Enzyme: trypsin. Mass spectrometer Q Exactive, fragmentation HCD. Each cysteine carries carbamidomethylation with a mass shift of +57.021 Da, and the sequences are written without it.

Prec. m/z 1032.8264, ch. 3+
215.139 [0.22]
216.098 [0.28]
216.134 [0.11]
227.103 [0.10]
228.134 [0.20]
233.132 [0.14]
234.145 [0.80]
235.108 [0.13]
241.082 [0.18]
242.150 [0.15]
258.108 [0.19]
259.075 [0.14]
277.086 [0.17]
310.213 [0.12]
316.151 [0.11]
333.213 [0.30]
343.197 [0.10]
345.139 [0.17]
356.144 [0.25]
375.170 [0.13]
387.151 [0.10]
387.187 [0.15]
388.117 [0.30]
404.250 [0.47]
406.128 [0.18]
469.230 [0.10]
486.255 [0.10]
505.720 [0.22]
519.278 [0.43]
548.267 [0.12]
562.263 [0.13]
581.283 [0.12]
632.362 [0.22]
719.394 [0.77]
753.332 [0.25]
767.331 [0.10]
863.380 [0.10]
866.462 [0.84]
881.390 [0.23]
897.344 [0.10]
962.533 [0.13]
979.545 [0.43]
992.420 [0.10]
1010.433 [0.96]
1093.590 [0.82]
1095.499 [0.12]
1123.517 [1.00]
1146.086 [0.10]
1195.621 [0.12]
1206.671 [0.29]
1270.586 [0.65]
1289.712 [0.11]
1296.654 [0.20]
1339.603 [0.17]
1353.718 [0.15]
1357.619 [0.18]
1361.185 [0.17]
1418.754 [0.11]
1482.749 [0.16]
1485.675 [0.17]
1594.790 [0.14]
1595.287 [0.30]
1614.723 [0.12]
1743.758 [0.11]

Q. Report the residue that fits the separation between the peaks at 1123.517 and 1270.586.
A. That is a gap of 147.069, so it matches phenylalanine (F) (residue mass 147.068).

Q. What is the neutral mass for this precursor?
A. The value is 3095.457 Da, the product of (m/z − 1.00728) and 3.

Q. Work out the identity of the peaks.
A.
| m/z | ion |
|---|---|
| 234.15 | y2 +SK |
| 333.21 | y3 +V |
| 404.25 | y4 +A |
| 519.28 | y5 +D |
| 632.36 | y6 +L |
| 719.39 | y7 +S |
| 866.46 | y8 +F |
| 979.55 | y9 +L |
| 1093.59 | y10 +N |
| 1206.67 | y11 +I |
| 1353.72 | y12 +M[Oxidation] |
| 1482.75 | y13 +E |
| 581.28 | b5 |
| 753.33 | b7 +GD |
| 881.39 | b8 +Q |
| 1010.43 | b9 +E |
| 505.72 | b9++ |
| 1123.52 | b10 +I |
| 562.26 | b10++ |
| 1270.59 | b11 +F |
| 1357.62 | b12 +S |
| 1485.68 | b13 +Q |
| 1614.72 | b14 +E |
| 1743.76 | b15 +E |
| 216.13 | y2-H2O |
| 1289.71 | y12-CH4SO |
| 1418.75 | y13-CH4SO |
| 863.38 | b8-H2O |
| 992.42 | b9-H2O |
| 1339.60 | b12-H2O |
| 216.10 | internal SQ |
| 228.13 | internal IN |
| 235.11 | internal FS |
| 258.11 | internal QE |
| 259.08 | internal EM[Oxidation]-H2O |
| 277.09 | internal EM[Oxidation] |
| 316.15 | internal SLD |
| 345.14 | internal SQE |
| 375.17 | internal M[Oxidation]IN |
| 387.15 | internal QEE |
| 387.19 | internal SLDA |
| 388.12 | internal EEM[Oxidation]-H2O |
| 406.13 | internal EEM[Oxidation] |

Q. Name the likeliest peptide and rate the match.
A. {"LGWSHGDQEIFSQEEM[Oxidation]INLFSLDAVSK": "high, 99%"}